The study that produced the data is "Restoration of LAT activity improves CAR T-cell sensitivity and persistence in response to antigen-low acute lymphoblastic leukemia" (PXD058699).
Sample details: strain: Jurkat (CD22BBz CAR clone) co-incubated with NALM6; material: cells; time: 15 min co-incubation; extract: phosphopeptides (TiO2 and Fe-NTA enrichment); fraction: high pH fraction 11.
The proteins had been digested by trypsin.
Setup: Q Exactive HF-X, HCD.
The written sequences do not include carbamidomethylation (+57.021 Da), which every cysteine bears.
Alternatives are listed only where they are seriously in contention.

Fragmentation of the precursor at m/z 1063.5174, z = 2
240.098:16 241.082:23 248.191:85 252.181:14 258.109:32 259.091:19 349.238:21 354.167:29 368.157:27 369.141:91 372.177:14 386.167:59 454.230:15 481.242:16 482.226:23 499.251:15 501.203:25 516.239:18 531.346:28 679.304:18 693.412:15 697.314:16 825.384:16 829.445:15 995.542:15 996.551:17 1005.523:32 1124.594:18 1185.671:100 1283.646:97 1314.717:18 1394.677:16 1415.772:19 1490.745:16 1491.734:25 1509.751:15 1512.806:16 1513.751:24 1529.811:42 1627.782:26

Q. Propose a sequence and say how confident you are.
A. QEQINTEPLEDTVLS(ph)PTK(+4), 0.98

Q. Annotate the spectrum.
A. 240.098 b2-H2O, 241.082 b2-NH3, 258.109 b2, 349.238 y3, 368.157 b3-H2O, 369.141 b3-NH3, 386.167 b3, 481.242 b4-H2O, 482.226 b4-NH3, 499.251 b4, 516.239 y4, 531.346 y5-H3PO4, 697.314 b6-NH3, 825.384 b7-H2O, 829.445 y7, 1185.671 y11-H3PO4, 1283.646 y11, 1314.717 y12-H3PO4, 1394.677 y12-H2O, 1415.772 y13-H3PO4, 1513.751 y13, 1529.811 y14-H3PO4, 1627.782 y14

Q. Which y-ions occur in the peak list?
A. y3, y4, y7, y11, y13 and y14.

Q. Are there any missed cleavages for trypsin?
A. None were missed.